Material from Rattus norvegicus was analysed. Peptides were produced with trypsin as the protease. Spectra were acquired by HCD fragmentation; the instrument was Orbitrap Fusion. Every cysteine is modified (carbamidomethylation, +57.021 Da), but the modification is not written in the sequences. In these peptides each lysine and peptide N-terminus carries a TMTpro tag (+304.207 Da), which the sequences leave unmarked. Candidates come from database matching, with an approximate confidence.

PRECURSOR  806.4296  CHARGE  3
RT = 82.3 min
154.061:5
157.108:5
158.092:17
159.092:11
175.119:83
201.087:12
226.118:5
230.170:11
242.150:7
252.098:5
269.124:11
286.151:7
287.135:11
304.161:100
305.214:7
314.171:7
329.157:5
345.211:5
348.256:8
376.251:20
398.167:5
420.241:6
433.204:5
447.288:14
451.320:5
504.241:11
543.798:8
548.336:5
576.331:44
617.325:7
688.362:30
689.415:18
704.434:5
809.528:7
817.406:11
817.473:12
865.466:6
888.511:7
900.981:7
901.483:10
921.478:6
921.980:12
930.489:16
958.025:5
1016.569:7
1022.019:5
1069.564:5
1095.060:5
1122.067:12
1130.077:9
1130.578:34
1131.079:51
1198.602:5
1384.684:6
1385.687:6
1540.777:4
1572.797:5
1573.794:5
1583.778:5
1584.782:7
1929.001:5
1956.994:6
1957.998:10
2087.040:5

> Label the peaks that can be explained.
y1	175.119
y2	304.161
y3	433.204
y4	504.241
y5	617.325
y6	688.362
y7	817.406
y8	930.489
y9++	543.798
y15++	921.478
b1	376.251
b2	447.288
b3	576.331
b4	689.415
b5	817.473
b6	888.511
b7	1016.569
b12++	865.466
b13++	900.981
y1-H2O	157.108
y1-NH3	158.092
y2-H2O	286.151
y2-NH3	287.135
y9-NH3	1069.564
y10-NH3	1198.602
y11-NH3	1384.684
y13-NH3	1583.778
a1	348.256
a3	548.336
int AE	201.087
int LQ	242.150
int AEL	314.171
W immonium	159.092
tag ion	305.214
b13++ M+1	901.483
y15++ M+1	921.980
y11-NH3 M+1	1385.687
y13-NH3 M+1	1584.782

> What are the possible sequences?
1) AAELQAQWERLEALAEER: 99%

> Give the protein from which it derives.
Spectrin beta chain, non-erythrocytic 2 (Sptbn2, Q9QWN8), residues 722 to 739.

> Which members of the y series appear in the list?
y1, y2, y3, y4, y5, y6, y7, y8, y9 and y15.

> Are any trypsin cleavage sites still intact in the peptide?
Missed cleavage count: 1; located after R10.

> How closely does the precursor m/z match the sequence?
The theoretical m/z is 806.4297, which gives an error of -0.1 ppm.